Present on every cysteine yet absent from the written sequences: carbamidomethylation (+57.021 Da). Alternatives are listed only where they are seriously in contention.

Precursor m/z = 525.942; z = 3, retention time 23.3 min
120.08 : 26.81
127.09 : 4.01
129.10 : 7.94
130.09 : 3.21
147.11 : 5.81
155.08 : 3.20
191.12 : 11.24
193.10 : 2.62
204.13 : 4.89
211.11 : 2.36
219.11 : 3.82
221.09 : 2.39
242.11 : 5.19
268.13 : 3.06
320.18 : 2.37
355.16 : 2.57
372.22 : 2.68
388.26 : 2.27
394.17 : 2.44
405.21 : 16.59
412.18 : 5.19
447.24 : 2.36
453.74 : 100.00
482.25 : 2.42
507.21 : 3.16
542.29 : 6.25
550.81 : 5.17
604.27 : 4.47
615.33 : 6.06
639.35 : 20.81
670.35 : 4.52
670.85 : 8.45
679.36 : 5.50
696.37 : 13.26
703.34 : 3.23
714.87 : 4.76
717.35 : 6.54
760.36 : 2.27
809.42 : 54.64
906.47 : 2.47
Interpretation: FAQEAEAARVDLQK
Chance of being right: 0.90
Mods: none
Calculated monoisotopic mass: 1574.8053 Da
Backbone bonds with an ion: 6 of 13
Organism: Homo sapiens
Neutral mass: 1574.804 Da
Peak labels: imm F = 120.08; y1-H2O = 129.10; y1-NH3 = 130.09; y1 = 147.11; a2 = 191.12; b2 = 219.11; y3 = 388.26; y10-NH3 2+ = 542.29; y10 2+ = 550.81; y11 2+ = 615.33; y12-H2O 2+ = 670.35; y12-NH3 2+ = 670.85; y12 2+ = 679.36; y13 2+ = 714.87

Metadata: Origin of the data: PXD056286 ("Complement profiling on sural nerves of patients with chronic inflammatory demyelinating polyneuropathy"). The biological material was derived from Homo sapiens. Recorded for this sample: material: sural nerve. The protease used was trypsin. Fragmentation was carried out by HCD, with Q Exactive HF as the instrument.